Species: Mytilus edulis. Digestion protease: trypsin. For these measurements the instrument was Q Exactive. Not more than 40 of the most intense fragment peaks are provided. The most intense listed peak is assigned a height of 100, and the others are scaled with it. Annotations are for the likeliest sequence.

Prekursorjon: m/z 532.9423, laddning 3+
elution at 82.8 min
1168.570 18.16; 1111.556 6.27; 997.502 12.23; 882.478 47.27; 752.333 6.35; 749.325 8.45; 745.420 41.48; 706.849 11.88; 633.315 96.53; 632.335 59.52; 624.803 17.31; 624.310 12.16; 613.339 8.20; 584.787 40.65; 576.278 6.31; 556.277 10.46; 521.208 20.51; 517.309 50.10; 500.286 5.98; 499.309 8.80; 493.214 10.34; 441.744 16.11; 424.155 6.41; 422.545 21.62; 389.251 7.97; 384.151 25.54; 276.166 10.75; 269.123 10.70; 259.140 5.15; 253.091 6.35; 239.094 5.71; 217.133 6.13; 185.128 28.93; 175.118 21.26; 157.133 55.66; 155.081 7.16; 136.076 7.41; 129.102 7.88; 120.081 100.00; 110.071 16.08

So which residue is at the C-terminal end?
Arginine, i.e. R.

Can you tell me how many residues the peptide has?
The peptide is 14 residues long.

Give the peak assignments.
[(110.071, "H immonium"), (120.081, "F immonium"), (155.081, "int(PG)"), (157.133, "a2"), (175.118, "y1"), (185.128, "b2"), (253.091, "int(DH)"), (259.140, "y2-NH3"), (269.123, "int(PGN)"), (276.166, "y2"), (384.151, "int(PGND)"), (389.251, "y3"), (422.545, "y11³⁺"), (424.155, "int(GNDH)"), (441.744, "y7²⁺"), (500.286, "y4-NH3"), (517.309, "y4"), (521.208, "int(PGNDH)"), (556.277, "y9²⁺"), (576.278, "y10-NH3²⁺"), (584.787, "y10²⁺"), (624.310, "y11-H2O²⁺"), (624.803, "y11-NH3²⁺"), (632.335, "y5"), (633.315, "y11²⁺"), (706.849, "y12²⁺"), (745.420, "y6"), (882.478, "y7"), (997.502, "y8"), (1111.556, "y9"), (1168.570, "y10")]

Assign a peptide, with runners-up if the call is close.
ALFPGNDHIDQLTR (0.99)